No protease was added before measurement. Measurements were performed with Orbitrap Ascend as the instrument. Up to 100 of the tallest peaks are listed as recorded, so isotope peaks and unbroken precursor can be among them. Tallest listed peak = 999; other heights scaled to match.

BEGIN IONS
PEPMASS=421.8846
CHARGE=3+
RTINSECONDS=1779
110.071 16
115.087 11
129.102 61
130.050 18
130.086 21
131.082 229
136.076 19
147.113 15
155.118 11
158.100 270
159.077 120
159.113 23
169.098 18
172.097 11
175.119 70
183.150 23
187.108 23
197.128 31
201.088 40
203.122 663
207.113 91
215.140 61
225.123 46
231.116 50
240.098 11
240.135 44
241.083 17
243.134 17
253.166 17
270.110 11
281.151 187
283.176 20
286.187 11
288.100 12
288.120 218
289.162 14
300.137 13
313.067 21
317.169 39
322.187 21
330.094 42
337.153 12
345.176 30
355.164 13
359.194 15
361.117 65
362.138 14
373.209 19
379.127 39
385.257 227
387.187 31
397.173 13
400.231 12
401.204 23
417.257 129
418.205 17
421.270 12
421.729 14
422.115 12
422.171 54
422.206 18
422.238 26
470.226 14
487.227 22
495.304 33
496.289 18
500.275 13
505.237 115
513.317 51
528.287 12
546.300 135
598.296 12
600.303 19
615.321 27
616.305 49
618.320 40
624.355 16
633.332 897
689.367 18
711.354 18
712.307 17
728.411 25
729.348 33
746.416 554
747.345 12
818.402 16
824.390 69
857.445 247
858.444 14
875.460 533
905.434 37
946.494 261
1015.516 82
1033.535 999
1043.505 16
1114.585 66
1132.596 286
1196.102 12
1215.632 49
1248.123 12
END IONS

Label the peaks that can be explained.
y1 +K (147.113) | y3 +NR (417.257) | y4 +E (546.300) | y5 +S (633.332) | y5^2 (317.169) | y6 +I (746.416) | y7 +E (875.460) | y8 +A (946.494) | y9 +S (1033.535) | y10 +V (1132.596) | b2 +MV (231.116) | y1-18 (129.102) | y1-17 (130.086) | y2-17 (286.187) | y3-17 (400.231) | y4-18 (528.287) | y5-18 (615.321) | y5-17 (616.305) | y6-18 (728.411) | y7-18 (857.445) | y9-18 (1015.516) | y10-18 (1114.585) | b3-18 (300.137) | a2 (203.122) | internal SA-28 (131.082) | internal SA (159.077) | internal VS-28 (159.113) | internal VS-18 (169.098) | internal VS (187.108) | internal AE (201.088) | internal EI-28 (215.140) | internal EI-18 (225.123) | internal EI (243.134) | internal SAE-18 (270.110) | internal SAE (288.120) | internal VSAE (387.187) | internal SAEI (401.204) | internal SENR (487.227) | y7-18+i (858.444)

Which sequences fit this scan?
MVSAEISENRK
Confidence: confident
Lower-ranked matches: none

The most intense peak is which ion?
At m/z 1033.535 the ion is y9, which denotes the last 9 residues (SAEISENRK), charge 1+.